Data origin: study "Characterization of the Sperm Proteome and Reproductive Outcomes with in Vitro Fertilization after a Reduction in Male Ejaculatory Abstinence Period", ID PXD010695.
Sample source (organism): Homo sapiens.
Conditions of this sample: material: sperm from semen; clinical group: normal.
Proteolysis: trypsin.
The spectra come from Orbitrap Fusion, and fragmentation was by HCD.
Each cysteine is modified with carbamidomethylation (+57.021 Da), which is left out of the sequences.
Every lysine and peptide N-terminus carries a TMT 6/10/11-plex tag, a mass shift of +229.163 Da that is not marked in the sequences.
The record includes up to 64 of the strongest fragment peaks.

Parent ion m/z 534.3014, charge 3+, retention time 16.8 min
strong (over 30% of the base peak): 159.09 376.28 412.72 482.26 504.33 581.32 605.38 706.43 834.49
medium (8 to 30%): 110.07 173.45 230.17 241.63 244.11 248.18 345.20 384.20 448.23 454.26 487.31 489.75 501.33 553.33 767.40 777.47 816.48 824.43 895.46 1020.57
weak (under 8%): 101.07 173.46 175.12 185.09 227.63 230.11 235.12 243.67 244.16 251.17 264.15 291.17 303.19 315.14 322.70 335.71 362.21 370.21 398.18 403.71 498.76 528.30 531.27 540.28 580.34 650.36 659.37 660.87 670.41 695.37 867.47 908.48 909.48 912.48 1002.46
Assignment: DHVWGATTQK (confident)
Mods: only the fixed ones
Formula: C66[13C]8H115N17[15N]2O20
Precursor mass error: +3.0 ppm
Intensity explained: 86%
Bonds covered: 9 of 9
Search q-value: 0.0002
Protein: Protein SPATA31F3 (SPATA31F3, A6NFA0)
Organism: Homo sapiens
Observed mass: 1599.882 Da
Annotated peaks:
376.28 y1
504.33 y2
605.38 y3
303.19 y3^2
706.43 y4
777.47 y5
834.49 y6
1020.57 y7
345.20 b1
482.26 b2
241.63 b2^2
581.32 b3
291.17 b3^2
767.40 b4
384.20 b4^2
824.43 b5
412.72 b5^2
895.46 b6
448.23 b6^2
498.76 b7^2
487.31 y2-NH3
244.16 y2-NH3^2
816.48 y6-H2O
403.71 b5-H2O^2
489.75 b7-H2O^2
540.28 b8-H2O^2
454.26 a2
553.33 a3
867.47 a6
528.30 precursor-H2O^3
230.11 internal TQ
244.11 internal WG
315.14 internal WGA
101.07 Q immonium
110.07 H immonium
159.09 W immonium
230.17 tag ion